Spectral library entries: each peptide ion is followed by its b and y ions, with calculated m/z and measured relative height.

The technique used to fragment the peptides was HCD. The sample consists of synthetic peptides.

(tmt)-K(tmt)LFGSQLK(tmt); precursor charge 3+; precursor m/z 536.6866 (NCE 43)
376.276 100 y1+,
294.218 83 b1++,
350.760 59 b2++,
560.350 57 b6++,
489.360 52 y2+,
424.294 42 b3++,
761.472 40 y5+,
496.321 32 b5++,
587.428 31 b1+,
452.805 29 b4++,
617.418 20 y3+,
908.540 19 y6+,
704.450 18 y4+,
1021.624 17 y7+,
616.892 11 b7++,
700.512 10 b2+,
847.581 7 b3+,
991.634 7 b5+,
1119.693 7 b6+,
904.602 5 b4+,
1232.777 2 b7+

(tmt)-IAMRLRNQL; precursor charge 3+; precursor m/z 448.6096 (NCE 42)
343.254 100 b1+,
414.291 96 b2+,
351.220 54 b4++,
530.305 37 y4+,
542.834 35 b7++,
132.102 32 y1+,
545.332 28 b3+,
501.287 19 y8++,
643.389 14 y5+,
485.813 13 b6++,
407.762 9 b5++,
814.517 6 b5+

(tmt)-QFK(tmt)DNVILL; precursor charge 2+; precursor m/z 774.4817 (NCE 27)
652.392 100 b7++,
708.934 88 b8++,
595.850 44 b6++,
489.295 27 b4++,
546.316 9 b5++,
358.229 4 b1+,
245.186 2 y2+,
1190.735 2 y8+,
505.297 1 b2+,
977.582 1 b4+

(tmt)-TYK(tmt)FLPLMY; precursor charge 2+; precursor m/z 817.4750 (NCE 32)
556.349 100 b5++,
661.418 80 b7++,
1111.692 32 b5+,
726.938 30 b8++,
499.807 26 b4++,
998.608 21 b4+,
604.876 16 b6++,
523.258 12 y4+,
313.122 9 y2+,
851.539 8 b3+,
331.218 4 b1+,
1321.828 4 b7+,
182.081 2 y1+,
494.281 2 b2+,
636.343 2 y5+,
1140.669 2 y7+,
1303.732 2 y8+,
426.206 1 y3+

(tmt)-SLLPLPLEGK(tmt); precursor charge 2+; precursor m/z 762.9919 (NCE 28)
543.370 100 b3+,
982.613 67 y7+,
772.477 39 y5+,
430.286 29 b2+,
753.507 27 b5+,
433.297 17 y2+,
317.202 10 b1+,
1095.698 7 y8+,
1092.687 6 b8+,
376.276 4 y1+,
562.340 4 y3+,
386.742 3 y5++,
548.352 3 y8++,
640.423 3 b4+,
1208.782 3 y9+,
491.810 2 y7++,
885.561 2 y6+,
963.644 2 b7+,
675.424 1 y4+,
1149.708 1 b9+

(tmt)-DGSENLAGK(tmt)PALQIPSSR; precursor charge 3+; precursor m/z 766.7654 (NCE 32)
665.872 100 b9++,
968.552 33 y9+,
446.236 27 y4+,
870.488 27 b13++,
927.030 20 b14++,
175.119 13 y1+,
345.197 13 b1+,
691.919 13 y11++,
727.438 13 y12++,
732.336 13 b5+,
749.917 13 b11++,
806.459 13 b12++,
618.293 7 b4+,
687.378 7 y6+,
841.002 7 y14++,
845.420 7 b6+,
871.500 7 y8+,
977.550 7 y17++

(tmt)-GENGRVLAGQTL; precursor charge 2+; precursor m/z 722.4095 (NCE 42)
416.234 100 b2+,
233.150 93 y2+,
606.338 85 b10++,
287.192 61 b1+,
530.277 59 b3+,
132.102 54 y1+,
1028.585 49 y10+,
587.299 46 b4+,
542.309 41 b9++,
478.280 34 b7++,
656.862 27 b11++,
513.798 24 b8++,
421.738 22 b6++,
1083.611 20 b9+,
743.400 17 b5+,
914.542 17 y9+,
1157.627 15 y11+,
955.552 10 b7+,
842.468 7 b6+,
857.520 7 y8+,
1211.669 7 b10+,
489.267 5 y5+,
602.351 5 y6+

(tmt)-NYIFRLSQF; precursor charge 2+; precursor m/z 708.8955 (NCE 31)
620.361 100 b3+,
626.356 88 b8++,
1073.578 56 y8+,
507.276 48 b2+,
344.213 47 b1+,
462.269 45 b5++,
910.515 40 y7+,
767.429 36 b4+,
797.430 30 y6+,
562.327 22 b7++,
650.362 11 y5+,
518.811 10 b6++,
294.145 9 y2+,
166.086 8 y1+,
381.177 8 y3+,
1123.646 8 b7+,
923.530 4 b5+,
1036.614 3 b6+,
1251.705 3 b8+

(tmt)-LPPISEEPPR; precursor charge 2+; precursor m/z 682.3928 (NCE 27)
343.254 100 b1+,
511.269 46 y9++,
369.224 44 y3+,
1021.531 37 y9+,
995.561 11 b7+,
498.267 9 y4+,
866.518 4 b6+,
175.119 3 y1+,
440.307 3 b2+,
462.743 3 y8++,
924.479 3 y8+,
650.444 2 b4+,
714.342 2 y6+

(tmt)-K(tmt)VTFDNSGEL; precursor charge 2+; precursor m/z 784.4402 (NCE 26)
718.893 100 b9++,
525.323 76 b5++,
625.861 30 b7++,
654.372 26 b8++,
582.345 20 b6++,
587.428 7 b1+,
1049.640 5 b5+,
686.497 4 b2+,
787.544 4 b3+,
934.613 3 b4+,
1163.682 3 b6+,
519.241 2 y5+,
1250.714 2 b7+,
1307.736 2 b8+,
132.102 1 y1+,
261.145 1 y2+,
318.166 1 y3+,
405.198 1 y4+

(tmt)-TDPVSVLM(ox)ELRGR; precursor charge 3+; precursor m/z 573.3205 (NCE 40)
446.245 100 b2+,
729.398 36 b5+,
543.298 30 b3+,
642.366 21 b4+,
251.166 19 y4++,
828.466 18 b6+,
175.119 13 y1+,
232.140 10 y2+,
636.858 8 y11++,
331.218 7 b1+,
501.326 7 y4+,
315.688 5 y5++,
630.368 5 y5+,
941.551 5 b7+,
388.242 2 y3+,
194.624 1 y3++,
538.798 1 y9++,
777.404 1 y6+

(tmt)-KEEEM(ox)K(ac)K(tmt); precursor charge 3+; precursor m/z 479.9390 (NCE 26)
376.276 100 y1+,
546.381 54 y2+,
347.212 48 y3++,
487.308 42 b2+,
616.350 30 b3+,
745.393 26 b4+,
273.694 16 y2++,
531.771 11 b6++,
373.200 10 b4++,
693.417 10 y3+,
411.733 9 y4++,
446.718 9 b5++,
892.428 4 b5+,
476.255 3 y5++,
244.158 2 b2++,
308.679 2 b3++,
822.459 1 y4+